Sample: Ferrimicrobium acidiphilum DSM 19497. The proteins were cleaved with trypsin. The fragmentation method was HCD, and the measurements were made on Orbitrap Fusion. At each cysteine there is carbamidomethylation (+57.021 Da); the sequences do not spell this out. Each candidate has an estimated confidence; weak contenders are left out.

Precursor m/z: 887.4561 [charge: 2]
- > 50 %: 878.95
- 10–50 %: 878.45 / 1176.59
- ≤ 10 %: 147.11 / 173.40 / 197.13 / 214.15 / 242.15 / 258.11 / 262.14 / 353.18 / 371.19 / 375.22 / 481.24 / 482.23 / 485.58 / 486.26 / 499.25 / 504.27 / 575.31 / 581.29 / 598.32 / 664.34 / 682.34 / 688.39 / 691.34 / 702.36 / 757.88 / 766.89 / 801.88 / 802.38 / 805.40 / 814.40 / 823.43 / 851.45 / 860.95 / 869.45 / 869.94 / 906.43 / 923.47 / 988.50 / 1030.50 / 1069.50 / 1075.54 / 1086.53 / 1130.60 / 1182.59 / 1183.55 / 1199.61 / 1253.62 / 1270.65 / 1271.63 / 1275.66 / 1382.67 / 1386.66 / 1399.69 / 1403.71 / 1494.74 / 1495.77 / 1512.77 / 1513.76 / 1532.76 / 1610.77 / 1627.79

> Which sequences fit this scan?
QLEQVTSHYIAELDK
Confidence: 0.99

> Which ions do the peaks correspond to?
147.11 = y1 | 214.15 = a2 | 242.15 = b2 | 258.11 = int. EQ | 262.14 = y2 | 353.18 = b3-H2O | 371.19 = b3 | 375.22 = y3 | 481.24 = b4-H2O | 482.23 = b4-NH3 | 486.26 = y4-H2O | 499.25 = b4 | 504.27 = y4 | 575.31 = y5 | 581.29 = b5-NH3 | 598.32 = b5 | 682.34 = b6-NH3 | 688.39 = y6 | 691.34 = b12-H2O(2+) | 702.36 = y12(2+) | 757.88 = y13-H2O(2+) | 766.89 = y13(2+) | 805.40 = b14-H2O(2+) | 814.40 = b14(2+) | 823.43 = y14(2+) | 851.45 = y7 | 878.45 = parent-H2O(2+) | 878.95 = parent-NH3(2+) | 906.43 = b8-NH3 | 923.47 = b8 | 988.50 = y8 | 1069.50 = b9-NH3 | 1075.54 = y9 | 1086.53 = b9 | 1176.59 = y10 | 1182.59 = b10-NH3 | 1199.61 = b10 | 1253.62 = b11-NH3 | 1270.65 = b11 | 1275.66 = y11 | 1382.67 = b12-NH3 | 1399.69 = b12 | 1403.71 = y12 | 1494.74 = b13-H2O | 1512.77 = b13 | 1532.76 = y13 | 1610.77 = b14-NH3 | 1627.79 = b14

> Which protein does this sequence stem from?
Ribosome-recycling factor (frr, A0A0D8FWE9), residues 164 to 178.